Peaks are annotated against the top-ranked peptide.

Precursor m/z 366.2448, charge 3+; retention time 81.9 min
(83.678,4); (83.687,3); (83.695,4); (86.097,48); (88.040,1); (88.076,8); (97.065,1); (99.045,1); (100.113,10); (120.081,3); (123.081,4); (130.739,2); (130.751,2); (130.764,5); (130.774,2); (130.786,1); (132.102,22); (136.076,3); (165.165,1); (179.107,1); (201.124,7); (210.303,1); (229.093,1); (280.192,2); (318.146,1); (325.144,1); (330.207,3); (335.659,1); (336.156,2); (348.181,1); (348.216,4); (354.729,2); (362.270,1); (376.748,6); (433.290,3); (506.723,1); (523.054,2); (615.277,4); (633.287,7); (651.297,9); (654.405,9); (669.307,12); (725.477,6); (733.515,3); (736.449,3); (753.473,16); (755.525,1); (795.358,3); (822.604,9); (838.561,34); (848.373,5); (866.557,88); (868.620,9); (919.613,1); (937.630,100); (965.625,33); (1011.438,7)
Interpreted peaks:
L/I immonium	86.097
a1	88.040
y1	132.102
a2	201.124
b5	654.405
a6	725.477
b6-NH3	736.449
b6	753.473
y6	755.525
a7	838.561
b7	866.557
a8	937.630
b8	965.625
Candidate: DILRRVLVL
Match probability: 0.50
Lower-ranked matches: DLLRRVLVL 0.50
Mass alone cannot separate the I and L versions.
Neutral mass: 1095.713 Da

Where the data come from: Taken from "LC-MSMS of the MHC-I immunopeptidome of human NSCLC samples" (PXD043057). Species: Homo sapiens. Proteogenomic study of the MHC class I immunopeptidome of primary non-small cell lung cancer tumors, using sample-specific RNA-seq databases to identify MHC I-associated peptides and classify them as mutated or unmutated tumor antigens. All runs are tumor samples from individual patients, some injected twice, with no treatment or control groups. Experimental condition: material: lung tumor tissue; clinical group: non-small cell lung carcinoma; extract: MHC class I immunoprecipitation (W6/32), eluted peptides. No protease was added before measurement. For these measurements the instrument was orbitrap.